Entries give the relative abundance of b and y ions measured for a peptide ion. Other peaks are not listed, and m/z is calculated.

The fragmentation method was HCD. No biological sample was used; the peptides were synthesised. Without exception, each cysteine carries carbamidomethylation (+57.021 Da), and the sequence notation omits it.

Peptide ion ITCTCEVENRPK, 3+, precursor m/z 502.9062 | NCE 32
147.113 3 y1
215.139 23 b2
244.166 16 y2
257.658 2 y4(2+)
322.180 2 y5(2+)
371.714 4 y6(2+)
375.170 2 b3
400.267 7 y3
436.235 2 y7(2+)
476.217 2 b4
514.310 30 y4
516.251 18 y8(2+)
566.774 35 y9(2+)
636.248 1 b5
643.352 56 y5
646.790 85 y10(2+)
697.314 100 y11(2+)
742.421 33 y6
765.291 2 b6
871.463 21 y7
1031.494 24 y8
1132.542 21 y9

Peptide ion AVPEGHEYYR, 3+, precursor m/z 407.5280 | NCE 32
171.113 53 b2
175.119 76 y1
338.182 33 y2
384.177 50 y5(2+)
412.688 58 y6(2+)
477.209 41 y7(2+)
501.246 73 y3
525.736 61 y8(2+)
630.288 100 y4
767.347 23 y5
824.369 97 y6
953.411 66 y7

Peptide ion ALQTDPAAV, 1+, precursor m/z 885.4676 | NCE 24
185.128 2 b2
313.187 15 b3
357.213 100 y4
414.235 5 b4
472.240 14 y5
529.262 51 b5
573.288 13 y6
626.314 5 b6
697.352 28 b7
701.346 11 y7
768.389 78 b8

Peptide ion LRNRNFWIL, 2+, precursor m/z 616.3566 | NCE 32
132.102 4 y1
245.186 11 y2
270.192 3 b2
270.672 3 b4(2+)
327.693 8 b5(2+)
401.228 10 b6(2+)
494.267 24 b7(2+)
540.336 3 b4
550.809 22 b8(2+)
559.815 100 y8(2+)
848.478 3 y6
962.521 11 y7

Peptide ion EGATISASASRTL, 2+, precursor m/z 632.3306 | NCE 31
187.071 7 b2
233.150 2 y2
258.108 8 b3
359.156 13 b4
389.251 3 y3
472.240 3 b5
476.283 8 y4
547.320 10 y5
559.272 1 b6
634.352 29 y6
705.389 28 y7
792.421 100 y8
905.505 21 y9
1006.553 9 y10
1077.590 1 y11

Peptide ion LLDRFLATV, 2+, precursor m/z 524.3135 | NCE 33
118.086 21 y1
219.134 29 y2
227.175 10 b2
498.303 4 b4
645.372 7 b5
758.456 11 b6
821.452 100 y7
829.493 41 b7
930.541 13 b8
934.536 34 y8

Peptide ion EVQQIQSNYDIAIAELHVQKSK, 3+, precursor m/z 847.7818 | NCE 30
147.113 9 y1
229.118 11 b2
234.145 7 y2
357.177 36 b3
362.240 9 y3
485.235 39 b4
490.298 11 y4
520.298 7 y9(2+)
589.367 23 y5
598.320 9 b5
668.901 7 y12(2+)
726.426 55 y6
807.946 18 y14(2+)
839.510 30 y7
864.968 27 y15(2+)
908.484 98 y16(2+)
968.552 32 y8
972.513 100 y17(2+)
1029.055 61 y18(2+)
1039.589 80 y9
1093.084 23 y19(2+)
1152.674 39 y10
1223.711 55 y11
1336.795 9 y12
1451.822 18 y13

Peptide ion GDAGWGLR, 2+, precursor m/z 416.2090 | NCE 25
173.056 27 b2
175.119 18 y1
244.093 16 b3
266.156 10 y4(2+)
288.203 6 y2
294.666 2 y5(2+)
301.114 8 b4
330.185 11 y6(2+)
345.224 83 y3
487.194 5 b5
531.304 61 y4
588.325 100 y5
659.362 59 y6

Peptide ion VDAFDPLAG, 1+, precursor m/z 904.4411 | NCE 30
215.103 18 b2
260.160 7 y3
286.140 30 b3
357.213 100 y4
472.240 8 y5
548.235 20 b5
758.372 12 b7
829.409 12 b8